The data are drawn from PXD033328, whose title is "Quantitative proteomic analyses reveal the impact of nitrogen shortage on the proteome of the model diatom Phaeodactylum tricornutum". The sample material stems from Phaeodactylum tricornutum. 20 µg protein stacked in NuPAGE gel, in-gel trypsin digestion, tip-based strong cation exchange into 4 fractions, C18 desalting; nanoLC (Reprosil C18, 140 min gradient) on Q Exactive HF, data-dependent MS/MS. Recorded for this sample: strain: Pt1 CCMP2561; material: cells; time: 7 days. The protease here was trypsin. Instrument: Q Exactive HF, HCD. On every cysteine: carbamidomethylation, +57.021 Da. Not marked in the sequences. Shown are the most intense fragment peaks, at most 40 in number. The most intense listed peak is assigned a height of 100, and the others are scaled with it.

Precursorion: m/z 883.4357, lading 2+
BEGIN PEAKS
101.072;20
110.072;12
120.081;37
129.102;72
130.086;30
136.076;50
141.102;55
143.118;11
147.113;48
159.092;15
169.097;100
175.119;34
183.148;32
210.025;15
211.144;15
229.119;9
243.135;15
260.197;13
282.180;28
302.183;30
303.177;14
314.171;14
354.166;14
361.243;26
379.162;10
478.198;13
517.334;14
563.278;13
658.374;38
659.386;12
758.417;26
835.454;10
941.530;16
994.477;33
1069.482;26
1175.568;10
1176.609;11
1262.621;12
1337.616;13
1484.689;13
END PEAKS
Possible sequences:
  APIFDEVCDTTGVTLK 99%
PTMs: only the fixed ones
Mass error: -2.0 ppm
Matched intensity: 55%
Residues whose order the peaks leave open: A1-P2, D5-V7, C8-T11, G12-V13
Fragment matches:
169.10 → b2
129.10 → y1-H2O
141.10 → a2
147.11 → y1
120.08 → immonium F
994.48 → y9
183.15 → internal PI-CO
130.09 → y1-NH3
282.18 → b3
361.24 → y3
211.14 → internal PI
517.33 → y5
260.20 → y2
1484.69 → y13
1337.62 → y12
229.12 → internal EV